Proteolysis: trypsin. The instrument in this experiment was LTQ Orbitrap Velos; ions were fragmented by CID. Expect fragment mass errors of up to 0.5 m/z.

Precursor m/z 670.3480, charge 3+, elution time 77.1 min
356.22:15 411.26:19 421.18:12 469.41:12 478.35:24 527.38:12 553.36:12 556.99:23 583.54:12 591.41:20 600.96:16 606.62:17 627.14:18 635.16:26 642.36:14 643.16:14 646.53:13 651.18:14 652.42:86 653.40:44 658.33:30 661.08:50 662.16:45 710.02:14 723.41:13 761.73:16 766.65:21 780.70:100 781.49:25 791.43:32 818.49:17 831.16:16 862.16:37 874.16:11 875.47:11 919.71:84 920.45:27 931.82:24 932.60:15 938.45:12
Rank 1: LNQIGTLTETFEAIEMAK (firm, 99%)
PTMs: none
Elemental formula: C88H145N21O30S
Theoretical neutral mass: 2008.0187 Da
Precursor error: +1.7 ppm
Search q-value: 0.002
Measured neutral mass: 2008.022 Da
Identified fragments: 478.35 y4, 591.41 y5, 791.43 y7, 938.45 y8, 356.22 b3, 469.41 b4, 710.02 b13(2+), 766.65 b14(2+), 831.16 b15(2+), 920.45 y8-H2O, 723.41 b7-NH3, 527.38 b10-H2O(2+), 600.96 b11-H2O(2+)